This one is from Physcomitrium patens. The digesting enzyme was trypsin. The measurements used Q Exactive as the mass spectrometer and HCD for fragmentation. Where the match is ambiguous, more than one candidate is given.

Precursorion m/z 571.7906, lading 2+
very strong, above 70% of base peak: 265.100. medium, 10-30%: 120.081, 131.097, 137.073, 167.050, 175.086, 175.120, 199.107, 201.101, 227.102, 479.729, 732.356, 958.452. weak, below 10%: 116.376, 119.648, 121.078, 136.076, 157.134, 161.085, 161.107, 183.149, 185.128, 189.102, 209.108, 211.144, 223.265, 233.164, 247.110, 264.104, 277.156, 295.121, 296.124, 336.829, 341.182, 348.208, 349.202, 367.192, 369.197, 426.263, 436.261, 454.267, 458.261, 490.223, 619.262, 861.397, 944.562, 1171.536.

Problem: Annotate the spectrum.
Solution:
* 175.12 = y1 +R
* 490.22 = y4 +AED
* 732.36 = y6 +LE
* 861.40 = y7 +E
* 958.45 = y8 +P
* 479.73 = y8^2
* 185.13 = b2 +AL
* 157.13 = a2

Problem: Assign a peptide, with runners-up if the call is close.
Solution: ALPELEAEDR [almost certain]